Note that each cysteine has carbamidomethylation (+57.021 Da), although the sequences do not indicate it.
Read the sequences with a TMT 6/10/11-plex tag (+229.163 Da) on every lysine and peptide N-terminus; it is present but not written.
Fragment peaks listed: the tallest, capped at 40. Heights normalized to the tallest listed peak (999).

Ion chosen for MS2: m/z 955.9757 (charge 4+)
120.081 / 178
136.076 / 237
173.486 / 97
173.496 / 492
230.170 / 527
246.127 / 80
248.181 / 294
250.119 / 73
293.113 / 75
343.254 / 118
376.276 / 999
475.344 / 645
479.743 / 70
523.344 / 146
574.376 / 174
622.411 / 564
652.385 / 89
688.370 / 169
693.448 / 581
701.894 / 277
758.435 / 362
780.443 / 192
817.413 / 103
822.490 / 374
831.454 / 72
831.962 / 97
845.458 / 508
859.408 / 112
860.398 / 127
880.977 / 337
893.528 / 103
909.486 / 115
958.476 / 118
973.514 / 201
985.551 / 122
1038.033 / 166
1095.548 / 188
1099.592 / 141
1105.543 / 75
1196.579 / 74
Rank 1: LTEDEVEKLMAGQE[Carboxy]DSNGCINYEAFVK
Assignment confidence: 0.75
Observed mass: 3819.874 Da
Marked peaks: 120.081 [immonium F]; 136.076 [immonium Y]; 230.170 [intact tag]; 293.113 [int. YE]; 343.254 [b1]; 376.276 [y1]; 475.344 [y2]; 622.411 [y3]; 688.370 [b4]; 693.448 [y4]; 701.894 [b8 2+]; 758.435 [b9 2+]; 817.413 [b5]; 822.490 [y5]; 985.551 [y6]; 1099.592 [y7]; 1196.579 [b17 2+]

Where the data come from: The sample comes from Sus scrofa domesticus. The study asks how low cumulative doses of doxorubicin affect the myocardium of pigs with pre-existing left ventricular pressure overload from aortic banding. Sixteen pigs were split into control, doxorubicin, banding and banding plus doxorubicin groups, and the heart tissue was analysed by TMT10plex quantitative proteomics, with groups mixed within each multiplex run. Recorded for this sample: strain: Large White; material: myocardial tissue. Enzyme used for proteolysis: trypsin. MS instrument: Orbitrap Fusion | fragmentation: HCD.